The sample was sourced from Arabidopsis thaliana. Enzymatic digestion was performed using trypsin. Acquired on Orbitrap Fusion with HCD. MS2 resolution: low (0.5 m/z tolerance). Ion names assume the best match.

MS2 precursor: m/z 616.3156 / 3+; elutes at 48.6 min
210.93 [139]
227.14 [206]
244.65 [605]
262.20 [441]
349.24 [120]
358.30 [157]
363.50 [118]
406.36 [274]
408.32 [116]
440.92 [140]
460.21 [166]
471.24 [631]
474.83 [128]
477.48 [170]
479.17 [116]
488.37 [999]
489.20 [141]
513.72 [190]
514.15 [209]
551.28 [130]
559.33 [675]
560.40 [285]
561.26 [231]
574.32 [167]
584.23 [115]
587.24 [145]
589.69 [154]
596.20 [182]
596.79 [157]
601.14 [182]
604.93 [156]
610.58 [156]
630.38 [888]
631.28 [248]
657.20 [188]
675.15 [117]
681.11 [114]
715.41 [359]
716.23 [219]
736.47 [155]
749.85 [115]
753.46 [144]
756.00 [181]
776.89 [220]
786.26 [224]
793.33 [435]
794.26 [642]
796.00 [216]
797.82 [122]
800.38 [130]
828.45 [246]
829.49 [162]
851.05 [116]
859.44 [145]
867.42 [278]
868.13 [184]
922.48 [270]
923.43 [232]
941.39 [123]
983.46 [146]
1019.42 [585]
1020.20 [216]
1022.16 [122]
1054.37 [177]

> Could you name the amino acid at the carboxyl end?
R, that is, arginine.

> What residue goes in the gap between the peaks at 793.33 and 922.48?
The gap comes to 129.15. The residue that fits is glutamate (E), residue mass 129.04.

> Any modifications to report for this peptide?
No, there is none to report.

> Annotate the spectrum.
262.20 is y2; 488.37 is y4; 244.65 is y4^2; 559.33 is y5; 630.38 is y6; 793.33 is y7; 922.48 is y8; 1019.42 is y9; 867.42 is y15^2; 471.24 is y4-NH3; 610.58 is parent-H2O^3; 489.20 is y4 13C; 560.40 is y5 13C; 631.28 is y6 13C

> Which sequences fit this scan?
IPEKVNFPEYAAPESR
Posterior probability: 99%

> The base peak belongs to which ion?
Ion: y4. m/z: 488.37. Corresponds to the last 4 residues (PESR), charge 1+.

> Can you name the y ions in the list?
y2, y4, y5, y6, y7, y8, y9 and y15.

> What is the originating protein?
Electron transfer flavoprotein-ubiquinone oxidoreductase, mitochondrial (ETFQO, O22854), residues 561 to 576 (shared; other genes: 3).

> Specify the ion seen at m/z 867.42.
m/z: 867.42 | Ion: y15^2 | Description: the last 15 residues (PEKVNFPEYAAPESR), charge 2+